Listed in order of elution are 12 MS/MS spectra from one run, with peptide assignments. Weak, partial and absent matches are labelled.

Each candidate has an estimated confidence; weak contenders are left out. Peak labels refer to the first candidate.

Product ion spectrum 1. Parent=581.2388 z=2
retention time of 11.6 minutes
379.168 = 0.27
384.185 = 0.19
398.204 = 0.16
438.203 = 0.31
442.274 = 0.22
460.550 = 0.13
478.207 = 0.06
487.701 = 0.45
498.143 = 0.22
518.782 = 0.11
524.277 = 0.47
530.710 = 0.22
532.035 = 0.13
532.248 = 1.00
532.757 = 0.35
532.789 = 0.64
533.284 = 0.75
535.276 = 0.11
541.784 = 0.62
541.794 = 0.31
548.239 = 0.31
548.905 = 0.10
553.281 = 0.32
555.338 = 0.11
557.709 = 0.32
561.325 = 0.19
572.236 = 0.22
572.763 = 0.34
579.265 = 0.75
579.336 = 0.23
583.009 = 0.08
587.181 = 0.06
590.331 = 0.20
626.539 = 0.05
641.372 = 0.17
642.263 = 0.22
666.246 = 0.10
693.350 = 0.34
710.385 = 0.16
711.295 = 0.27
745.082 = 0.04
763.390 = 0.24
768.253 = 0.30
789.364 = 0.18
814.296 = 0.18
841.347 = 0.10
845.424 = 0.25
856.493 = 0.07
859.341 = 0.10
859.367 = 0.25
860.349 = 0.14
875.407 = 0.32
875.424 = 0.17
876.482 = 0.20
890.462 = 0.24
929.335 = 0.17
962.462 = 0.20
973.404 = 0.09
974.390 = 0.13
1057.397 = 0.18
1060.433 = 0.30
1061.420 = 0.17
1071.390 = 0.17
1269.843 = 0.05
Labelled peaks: parent-H3PO4++ (532.248), y5 (579.265), y8-H3PO4 (875.407), y8-H3PO4++ (438.203), y9 (1060.433), y9++ (530.710), parent-H2O++ (572.236), b6-H2O (666.246), y7-H2O (841.347), y7 (859.341), y8 (973.404), y4 (478.207)
Putative peptide: TSNS(+79.97)LTEDSK
How sure: secure, 98%
Calculated mass: 1160.4598 Da
Explained intensity: 23%
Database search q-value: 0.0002

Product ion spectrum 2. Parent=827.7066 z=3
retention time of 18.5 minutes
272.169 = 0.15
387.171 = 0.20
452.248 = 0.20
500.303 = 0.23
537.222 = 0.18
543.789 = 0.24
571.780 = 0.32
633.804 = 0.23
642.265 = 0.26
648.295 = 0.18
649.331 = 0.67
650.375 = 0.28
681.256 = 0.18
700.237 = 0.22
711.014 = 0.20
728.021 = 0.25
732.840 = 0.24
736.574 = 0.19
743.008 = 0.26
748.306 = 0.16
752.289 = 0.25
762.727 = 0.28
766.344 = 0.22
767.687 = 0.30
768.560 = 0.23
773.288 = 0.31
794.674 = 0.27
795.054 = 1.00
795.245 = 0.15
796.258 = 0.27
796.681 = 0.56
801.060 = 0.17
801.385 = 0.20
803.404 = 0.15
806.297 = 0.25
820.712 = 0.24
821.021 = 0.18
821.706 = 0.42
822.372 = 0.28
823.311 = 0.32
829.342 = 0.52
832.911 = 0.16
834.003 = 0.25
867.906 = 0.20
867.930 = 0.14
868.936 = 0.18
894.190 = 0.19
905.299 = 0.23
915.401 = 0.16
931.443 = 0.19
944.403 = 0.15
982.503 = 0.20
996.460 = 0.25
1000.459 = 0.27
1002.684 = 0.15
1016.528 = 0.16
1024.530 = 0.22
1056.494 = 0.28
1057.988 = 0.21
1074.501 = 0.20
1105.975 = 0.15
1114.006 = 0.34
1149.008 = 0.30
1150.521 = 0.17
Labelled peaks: parent-H3PO4+++ (795.054), b7-H3PO4 (649.331), y7-H2O (829.342), parent-H2O+++ (821.706), y20++ (1149.008), b20-H3PO4++ (1056.494), b9 (1000.459), y20+++ (766.344), y15++ (867.906), b5 (452.248), b12-NH3++ (648.295), y8 (944.403), y2 (272.169)
Putative peptide: SPAPVQS(+79.97)PRPQSQPPHSSPS(+79.97)PR
How sure: outside chance, 25%
Other candidates: SPAPVQS(+79.97)PRPQSQPPHSS(+79.97)PSPR (outside chance, 20%); S(+79.97)PAPVQSPRPQSQPPHSSPS(+79.97)PR (outside chance, 10%); SPAPVQS(+79.97)PRPQSQPPHS(+79.97)SPSPR (outside chance, 10%); another sequence or form (outside chance, 35%)

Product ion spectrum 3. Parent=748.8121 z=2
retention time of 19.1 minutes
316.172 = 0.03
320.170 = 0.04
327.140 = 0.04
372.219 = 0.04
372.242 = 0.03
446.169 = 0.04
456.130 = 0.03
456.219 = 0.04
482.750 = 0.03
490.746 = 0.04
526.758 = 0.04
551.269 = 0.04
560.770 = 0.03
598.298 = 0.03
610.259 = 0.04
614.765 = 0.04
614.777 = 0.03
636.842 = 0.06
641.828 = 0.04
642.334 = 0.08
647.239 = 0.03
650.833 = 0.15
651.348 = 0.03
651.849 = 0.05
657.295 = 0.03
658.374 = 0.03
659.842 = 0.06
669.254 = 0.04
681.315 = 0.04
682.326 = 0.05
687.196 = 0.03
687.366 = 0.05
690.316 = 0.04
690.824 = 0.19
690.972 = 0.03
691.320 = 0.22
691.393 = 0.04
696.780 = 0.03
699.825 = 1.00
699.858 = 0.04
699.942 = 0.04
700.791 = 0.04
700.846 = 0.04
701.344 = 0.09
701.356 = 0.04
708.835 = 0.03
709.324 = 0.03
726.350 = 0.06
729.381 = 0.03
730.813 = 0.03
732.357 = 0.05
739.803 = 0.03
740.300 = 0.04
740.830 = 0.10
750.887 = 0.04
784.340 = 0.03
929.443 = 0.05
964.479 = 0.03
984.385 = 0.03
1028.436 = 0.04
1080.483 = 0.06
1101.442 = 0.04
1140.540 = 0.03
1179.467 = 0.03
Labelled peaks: parent-H3PO4++ (699.825), y3 (372.219), parent-NH3++ (740.300), b2 (320.170), parent-H2O++ (739.803), b6 (784.340)
Putative peptide: RYPS(+79.97)SISSS(+79.97)PQK
How sure: outside chance, 30%
Other candidates: RYPSS(+79.97)ISSS(+79.97)PQK (outside chance, 20%); RYPS(+79.97)SISS(+79.97)SPQK (outside chance, 10%); RYPS(+79.97)SIS(+79.97)SSPQK (outside chance, 10%); another sequence or form (outside chance, 30%)

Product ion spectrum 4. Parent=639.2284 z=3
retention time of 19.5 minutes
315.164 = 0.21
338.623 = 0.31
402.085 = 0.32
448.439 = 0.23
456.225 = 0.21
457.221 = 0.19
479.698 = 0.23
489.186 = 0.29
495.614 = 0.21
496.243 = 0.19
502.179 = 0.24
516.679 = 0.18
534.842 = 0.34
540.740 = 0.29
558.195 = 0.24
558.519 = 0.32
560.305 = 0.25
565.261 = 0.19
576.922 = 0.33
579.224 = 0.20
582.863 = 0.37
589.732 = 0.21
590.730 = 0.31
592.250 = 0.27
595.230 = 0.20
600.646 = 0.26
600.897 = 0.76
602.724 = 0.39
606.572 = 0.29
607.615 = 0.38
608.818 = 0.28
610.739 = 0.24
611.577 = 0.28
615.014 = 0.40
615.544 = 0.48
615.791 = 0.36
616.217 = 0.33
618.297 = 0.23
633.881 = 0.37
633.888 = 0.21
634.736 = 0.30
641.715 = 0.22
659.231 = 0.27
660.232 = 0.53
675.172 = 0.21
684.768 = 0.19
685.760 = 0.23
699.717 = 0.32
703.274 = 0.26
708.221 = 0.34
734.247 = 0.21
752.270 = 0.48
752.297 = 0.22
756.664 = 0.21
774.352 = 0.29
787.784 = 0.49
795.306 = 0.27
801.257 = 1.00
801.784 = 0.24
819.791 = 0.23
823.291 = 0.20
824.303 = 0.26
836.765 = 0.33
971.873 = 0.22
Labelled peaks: y12++ (801.257), y13-H3PO4++ (787.784), y15+++ (615.544), y12-H3PO4++ (752.270), y11++ (708.221), y13++ (836.765), y11-NH3++ (699.717), y7-H3PO4 (774.352), parent-H3PO4+++ (606.572), y11-H3PO4++ (659.231), b4 (315.164), y10-H3PO4++ (579.224), y14-H3PO4++ (823.291)
Putative peptide: ATAAWC(+57.02)TDS(+79.97)GS(+79.97)DDSRR
How sure: outside chance, 25%
Other candidates: ATAAWC(+57.02)TDS(+79.97)GSDDS(+79.97)RR (outside chance, 20%); ATAAWC(+57.02)TDSGS(+79.97)DDS(+79.97)RR (outside chance, 15%); ATAAWC(+57.02)T(+79.97)DSGS(+79.97)DDSRR (outside chance, 10%); another sequence or form (outside chance, 30%)

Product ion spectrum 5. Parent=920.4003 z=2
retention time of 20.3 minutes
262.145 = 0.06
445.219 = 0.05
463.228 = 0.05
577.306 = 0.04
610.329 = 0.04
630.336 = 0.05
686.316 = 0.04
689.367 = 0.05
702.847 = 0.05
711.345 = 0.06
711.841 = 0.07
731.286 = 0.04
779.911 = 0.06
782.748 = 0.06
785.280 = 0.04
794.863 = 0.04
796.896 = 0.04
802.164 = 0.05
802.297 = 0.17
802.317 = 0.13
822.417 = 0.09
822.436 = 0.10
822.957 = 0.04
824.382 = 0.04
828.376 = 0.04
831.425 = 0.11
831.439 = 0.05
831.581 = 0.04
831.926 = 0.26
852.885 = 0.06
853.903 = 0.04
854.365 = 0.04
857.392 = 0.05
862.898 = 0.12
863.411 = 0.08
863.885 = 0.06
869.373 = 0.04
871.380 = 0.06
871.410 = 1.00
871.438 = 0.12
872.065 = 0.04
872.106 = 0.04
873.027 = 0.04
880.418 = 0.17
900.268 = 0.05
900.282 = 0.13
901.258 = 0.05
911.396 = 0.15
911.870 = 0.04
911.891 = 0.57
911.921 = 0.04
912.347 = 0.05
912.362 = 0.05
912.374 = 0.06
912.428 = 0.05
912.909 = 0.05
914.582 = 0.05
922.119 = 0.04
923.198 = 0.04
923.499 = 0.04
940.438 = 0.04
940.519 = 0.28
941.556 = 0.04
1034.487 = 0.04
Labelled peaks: parent-H3PO4++ (871.410), parent-NH3++ (911.891), y9 (940.519), b7-H3PO4 (802.297), parent-H2O++ (911.396), b7 (900.282), y13++ 13C (711.841), y13++ (711.345), y4-H2O (445.219), y13-NH3++ (702.847), y4 (463.228), y15-H2O++ (854.365), y9-NH3 (923.499), y14++ (794.863)
Putative peptide: NHS(+79.97)GSRT(+79.97)PPVALNSSR
How sure: uncertain, 55%
Other candidates: NHSGS(+79.97)RT(+79.97)PPVALNSSR (outside chance, 20%); NHS(+79.97)GS(+79.97)RTPPVALNSSR (outside chance, 15%)

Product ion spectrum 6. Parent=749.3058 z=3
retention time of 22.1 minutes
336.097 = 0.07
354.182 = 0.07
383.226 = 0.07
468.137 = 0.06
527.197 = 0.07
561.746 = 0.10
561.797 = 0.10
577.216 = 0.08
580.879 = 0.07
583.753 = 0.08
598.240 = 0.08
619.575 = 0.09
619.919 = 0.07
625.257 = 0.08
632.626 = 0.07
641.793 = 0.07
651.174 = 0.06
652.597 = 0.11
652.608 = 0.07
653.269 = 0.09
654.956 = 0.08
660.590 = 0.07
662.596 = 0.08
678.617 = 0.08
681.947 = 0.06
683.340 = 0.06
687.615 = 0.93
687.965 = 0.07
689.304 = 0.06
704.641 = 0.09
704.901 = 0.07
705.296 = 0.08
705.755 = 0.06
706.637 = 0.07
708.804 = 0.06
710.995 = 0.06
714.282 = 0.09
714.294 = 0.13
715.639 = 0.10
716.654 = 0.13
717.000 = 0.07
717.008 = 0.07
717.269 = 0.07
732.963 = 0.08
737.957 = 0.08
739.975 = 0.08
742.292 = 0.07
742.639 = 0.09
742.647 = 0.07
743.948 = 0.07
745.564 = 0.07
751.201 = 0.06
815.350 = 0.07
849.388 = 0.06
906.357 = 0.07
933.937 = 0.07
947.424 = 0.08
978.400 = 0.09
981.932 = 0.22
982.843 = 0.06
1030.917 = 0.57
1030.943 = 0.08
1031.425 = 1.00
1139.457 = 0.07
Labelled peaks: y19++ 13C (1031.425), y19+++ (687.615), y19++ (1030.917), y19-H3PO4++ (981.932), parent-H3PO4+++ (716.654), b4 (354.182)
Putative peptide: GQPASPSAHMVS(+79.97)HSHS(+79.97)PSVVS
How sure: outside chance, 10%
Other candidates: GQPASPSAHMVSHSHS(+79.97)PSVVS(+79.97) (outside chance, 10%); GQPAS(+79.97)PSAHMVSHSHS(+79.97)PSVVS (outside chance, 5%); another sequence or form (favoured, 75%)

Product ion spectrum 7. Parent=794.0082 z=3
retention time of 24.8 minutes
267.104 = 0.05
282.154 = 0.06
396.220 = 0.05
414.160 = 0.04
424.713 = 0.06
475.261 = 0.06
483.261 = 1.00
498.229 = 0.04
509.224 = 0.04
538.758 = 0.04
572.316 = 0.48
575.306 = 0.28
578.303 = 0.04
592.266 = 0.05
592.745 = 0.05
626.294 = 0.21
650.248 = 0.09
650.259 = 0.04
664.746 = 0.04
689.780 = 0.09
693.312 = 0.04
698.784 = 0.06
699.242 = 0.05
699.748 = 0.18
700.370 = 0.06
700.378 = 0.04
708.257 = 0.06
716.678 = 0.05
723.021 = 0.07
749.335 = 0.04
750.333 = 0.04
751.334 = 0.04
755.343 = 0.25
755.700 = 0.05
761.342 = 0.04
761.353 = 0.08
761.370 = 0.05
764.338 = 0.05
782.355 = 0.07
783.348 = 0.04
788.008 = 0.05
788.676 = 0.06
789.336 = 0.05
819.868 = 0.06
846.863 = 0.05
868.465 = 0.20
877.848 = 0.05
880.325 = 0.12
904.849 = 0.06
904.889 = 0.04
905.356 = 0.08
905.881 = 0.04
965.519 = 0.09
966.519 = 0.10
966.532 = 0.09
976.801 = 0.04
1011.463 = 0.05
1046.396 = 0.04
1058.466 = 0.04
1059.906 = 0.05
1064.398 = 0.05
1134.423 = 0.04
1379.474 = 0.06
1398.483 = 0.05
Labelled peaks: y10++ (483.261), y6 (572.316), y12++ (575.306), b5 (626.294), y9 (868.465), b7 (880.325), y10 13C (966.519), y10 (965.519), b16++ 13C (905.356), b7-H3PO4 (782.355), b12++ (708.257), y7 (700.370), y5 (475.261), b16++ (904.849), b2 (267.104), b12-H2O++ (699.242), b9 (1064.398), parent-H2O+++ (788.008), y17++ (877.848), b11++ (664.746), y14-H2O++ (693.312), b9-H2O (1046.396), b4-H2O (509.224), parent-H3PO4+++ (761.342)
Putative peptide: EHYPVSS(+79.97)PSS(+79.97)PSPPAQPGGVSR
How sure: uncertain, 55%
Other candidates: EHYPVS(+79.97)SPSS(+79.97)PSPPAQPGGVSR (outside chance, 20%); EHYPVSS(+79.97)PS(+79.97)SPSPPAQPGGVSR (outside chance, 15%); EHYPVS(+79.97)SPS(+79.97)SPSPPAQPGGVSR (outside chance, 5%)

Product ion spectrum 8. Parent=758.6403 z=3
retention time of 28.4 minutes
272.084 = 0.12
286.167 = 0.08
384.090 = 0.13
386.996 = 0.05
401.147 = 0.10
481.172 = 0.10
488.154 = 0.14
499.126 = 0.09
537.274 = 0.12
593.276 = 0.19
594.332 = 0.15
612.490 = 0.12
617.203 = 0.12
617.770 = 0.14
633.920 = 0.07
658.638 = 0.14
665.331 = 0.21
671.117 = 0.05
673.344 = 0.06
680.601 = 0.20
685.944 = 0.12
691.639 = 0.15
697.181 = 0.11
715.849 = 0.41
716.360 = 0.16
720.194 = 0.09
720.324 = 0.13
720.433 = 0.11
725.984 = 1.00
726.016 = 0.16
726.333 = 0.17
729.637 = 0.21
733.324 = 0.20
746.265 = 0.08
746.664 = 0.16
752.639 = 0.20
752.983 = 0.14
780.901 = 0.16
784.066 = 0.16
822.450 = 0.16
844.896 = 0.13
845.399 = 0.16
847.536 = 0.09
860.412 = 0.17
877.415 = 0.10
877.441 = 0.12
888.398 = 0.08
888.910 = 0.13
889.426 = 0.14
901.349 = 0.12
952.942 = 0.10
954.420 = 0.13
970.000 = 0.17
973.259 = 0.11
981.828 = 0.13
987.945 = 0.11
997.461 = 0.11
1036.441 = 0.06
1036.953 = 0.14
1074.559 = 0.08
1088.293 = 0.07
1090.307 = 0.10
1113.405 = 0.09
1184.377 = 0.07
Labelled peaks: parent-H3PO4+++ (725.984), y12++ (715.849), parent-H2O+++ (752.639), y14++ 13C (845.399), b5-H3PO4 (488.154), y14++ (844.896), b3-H3PO4 (272.084), y9++ (537.274), b6-H3PO4 (617.203), y17-NH3++ (987.945), b6-H2O (697.181), b8 (973.259), y16++ (952.942), y7 (877.415), y15++ (888.398), b9 (1088.293), y5-H2O (673.344)
Putative peptide: S(+79.97)DSESEEEDLPVGEEVC(+57.02)KR
How sure: uncertain, 55%
Other candidates: SDS(+79.97)ESEEEDLPVGEEVC(+57.02)KR (uncertain, 40%)

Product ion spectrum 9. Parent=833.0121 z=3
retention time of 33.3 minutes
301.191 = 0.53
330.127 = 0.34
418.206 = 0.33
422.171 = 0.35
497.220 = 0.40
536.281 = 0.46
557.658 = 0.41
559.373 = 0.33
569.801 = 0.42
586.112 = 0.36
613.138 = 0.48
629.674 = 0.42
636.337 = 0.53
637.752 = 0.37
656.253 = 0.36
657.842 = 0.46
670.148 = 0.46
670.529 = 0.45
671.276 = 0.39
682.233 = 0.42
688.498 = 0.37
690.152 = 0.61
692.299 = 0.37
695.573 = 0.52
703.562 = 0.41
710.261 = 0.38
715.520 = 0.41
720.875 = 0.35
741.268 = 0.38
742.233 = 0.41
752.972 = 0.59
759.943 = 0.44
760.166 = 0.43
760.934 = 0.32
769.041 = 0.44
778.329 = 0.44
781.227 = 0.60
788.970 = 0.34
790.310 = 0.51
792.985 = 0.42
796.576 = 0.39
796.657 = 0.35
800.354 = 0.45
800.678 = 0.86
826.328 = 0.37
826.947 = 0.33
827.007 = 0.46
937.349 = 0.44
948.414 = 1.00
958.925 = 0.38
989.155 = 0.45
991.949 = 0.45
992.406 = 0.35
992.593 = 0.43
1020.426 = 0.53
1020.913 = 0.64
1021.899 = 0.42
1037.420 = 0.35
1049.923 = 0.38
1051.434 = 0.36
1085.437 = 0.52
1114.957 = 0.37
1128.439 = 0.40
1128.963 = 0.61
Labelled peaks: y3 (301.191), y18++ (1020.426), parent-H2O+++ (827.007), parent-H3PO4+++ (800.354), y8++ (497.220), y20++ (1128.439), b20-H3PO4++ (1049.923), y12++ (692.299)
Putative peptide: GPSSEGPEEEDGEGFS(+79.97)FKYSPGK
How sure: outside chance, 20%
Other candidates: GPSSEGPEEEDGEGFSFKY(+79.97)SPGK (outside chance, 20%); GPSSEGPEEEDGEGFSFKYS(+79.97)PGK (outside chance, 20%); another sequence or form (uncertain, 40%)

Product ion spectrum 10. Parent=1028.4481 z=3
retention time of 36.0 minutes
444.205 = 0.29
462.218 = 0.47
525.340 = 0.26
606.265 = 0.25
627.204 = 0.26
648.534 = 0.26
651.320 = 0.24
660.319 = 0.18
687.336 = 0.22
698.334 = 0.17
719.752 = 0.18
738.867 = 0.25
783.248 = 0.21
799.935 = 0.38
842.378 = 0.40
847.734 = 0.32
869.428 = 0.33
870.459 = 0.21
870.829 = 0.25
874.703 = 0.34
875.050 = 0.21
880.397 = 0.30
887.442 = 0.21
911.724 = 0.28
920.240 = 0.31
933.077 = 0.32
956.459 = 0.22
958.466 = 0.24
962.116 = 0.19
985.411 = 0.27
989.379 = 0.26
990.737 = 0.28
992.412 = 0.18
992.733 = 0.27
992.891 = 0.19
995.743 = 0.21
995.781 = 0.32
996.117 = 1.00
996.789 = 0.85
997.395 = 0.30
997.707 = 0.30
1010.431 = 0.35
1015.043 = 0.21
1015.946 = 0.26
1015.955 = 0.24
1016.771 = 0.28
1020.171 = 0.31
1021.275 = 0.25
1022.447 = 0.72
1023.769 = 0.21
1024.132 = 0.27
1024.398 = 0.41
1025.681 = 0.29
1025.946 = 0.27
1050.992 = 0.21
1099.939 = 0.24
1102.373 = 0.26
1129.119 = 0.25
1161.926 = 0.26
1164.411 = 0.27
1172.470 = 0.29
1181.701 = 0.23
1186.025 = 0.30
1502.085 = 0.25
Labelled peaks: parent-H3PO4+++ 13C (996.117), parent-H2O+++ (1022.447), b5 (462.218), b10-H2O (869.428), parent-H3PO4+++ (995.781), b5-H2O (444.205), y28+++ (990.737), y13++ (738.867), b8 (687.336), b11-H3PO4 (956.459), y8 (870.459), b10 (887.442), y6 (660.319)
Putative peptide: LSSSSPGATVS(+79.97)PS(+79.97)SSDAEYDKLPDADLAR
How sure: outside chance, 15%
Other candidates: LSSSSPGATVS(+79.97)PSSS(+79.97)DAEYDKLPDADLAR (outside chance, 15%); LSSSSPGATVS(+79.97)PSS(+79.97)SDAEYDKLPDADLAR (outside chance, 15%); LSSSSPGATVSPSS(+79.97)S(+79.97)DAEYDKLPDADLAR (outside chance, 10%); another sequence or form (uncertain, 45%)

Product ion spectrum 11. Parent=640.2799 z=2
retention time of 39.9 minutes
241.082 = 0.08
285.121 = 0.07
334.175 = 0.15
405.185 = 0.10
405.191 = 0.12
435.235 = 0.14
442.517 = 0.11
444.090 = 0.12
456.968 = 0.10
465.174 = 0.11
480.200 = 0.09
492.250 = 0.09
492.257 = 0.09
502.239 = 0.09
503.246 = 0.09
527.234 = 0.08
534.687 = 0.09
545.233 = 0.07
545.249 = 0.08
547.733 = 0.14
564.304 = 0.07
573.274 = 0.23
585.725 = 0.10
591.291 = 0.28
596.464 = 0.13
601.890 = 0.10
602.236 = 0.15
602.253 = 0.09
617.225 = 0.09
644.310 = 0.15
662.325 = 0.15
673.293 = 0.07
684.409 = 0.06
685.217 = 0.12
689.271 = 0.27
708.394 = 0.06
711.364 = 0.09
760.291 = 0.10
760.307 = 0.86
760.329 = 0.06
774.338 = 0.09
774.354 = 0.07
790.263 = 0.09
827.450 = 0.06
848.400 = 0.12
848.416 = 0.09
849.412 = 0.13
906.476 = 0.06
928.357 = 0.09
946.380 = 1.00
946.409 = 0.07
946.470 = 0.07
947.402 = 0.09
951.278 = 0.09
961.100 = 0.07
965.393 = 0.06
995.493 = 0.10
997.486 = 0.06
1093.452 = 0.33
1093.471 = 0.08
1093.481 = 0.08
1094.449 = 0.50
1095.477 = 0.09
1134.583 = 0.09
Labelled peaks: y7 (946.380), y6 (760.307), y8 (1093.452), b5 (591.291), y5 (689.271), b5-H2O (573.274), y6-H3PO4 (662.325), b3 (334.175), y4 (602.236), y3 (435.235), FWA internal (405.191), y7-H3PO4 (848.400), y7-NH3++ (465.174), y8-H3PO4 (995.493), y7-H2O (928.357), b4-H2O (502.239)
Putative peptide: SVFWASS(+79.97)PYR
How sure: secure, 98%
Calculated mass: 1278.5434 Da
Explained intensity: 47%
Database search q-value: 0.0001

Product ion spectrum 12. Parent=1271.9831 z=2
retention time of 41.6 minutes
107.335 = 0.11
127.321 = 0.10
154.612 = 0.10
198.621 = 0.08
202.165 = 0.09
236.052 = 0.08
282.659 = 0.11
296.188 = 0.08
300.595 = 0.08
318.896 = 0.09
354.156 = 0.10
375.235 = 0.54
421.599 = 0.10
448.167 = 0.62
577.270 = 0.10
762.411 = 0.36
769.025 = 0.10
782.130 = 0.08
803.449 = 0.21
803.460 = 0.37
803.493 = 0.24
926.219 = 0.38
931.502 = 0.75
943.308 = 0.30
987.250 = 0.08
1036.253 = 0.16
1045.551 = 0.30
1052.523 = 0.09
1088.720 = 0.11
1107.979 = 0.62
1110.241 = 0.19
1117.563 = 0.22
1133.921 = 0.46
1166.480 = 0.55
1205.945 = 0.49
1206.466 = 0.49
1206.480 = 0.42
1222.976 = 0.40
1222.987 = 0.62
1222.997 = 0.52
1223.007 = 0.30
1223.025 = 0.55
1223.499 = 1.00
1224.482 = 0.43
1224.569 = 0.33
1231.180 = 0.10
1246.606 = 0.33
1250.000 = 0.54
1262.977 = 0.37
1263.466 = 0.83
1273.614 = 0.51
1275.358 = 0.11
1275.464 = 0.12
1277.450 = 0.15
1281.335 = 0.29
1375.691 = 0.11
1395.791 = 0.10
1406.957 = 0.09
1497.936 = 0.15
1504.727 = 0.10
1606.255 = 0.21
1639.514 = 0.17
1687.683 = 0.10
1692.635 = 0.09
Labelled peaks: parent-NH3++ (1263.466), b7 (931.502), parent-H3PO4++ (1222.987), y4 (448.167), b3 (375.235), b19++ (1205.945), parent-H2O++ (1262.977), b8 (1045.551), b6 (803.449)
Putative peptide: KFVEWLQNAEEES(+79.97)ES(+79.97)EGEEN
How sure: probable, 90%
Calculated mass: 2541.9462 Da
Explained intensity: 26%
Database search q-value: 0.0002

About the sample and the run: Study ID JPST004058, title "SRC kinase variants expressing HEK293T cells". Sample source (organism): Homo sapiens. The proteins had been digested by trypsin.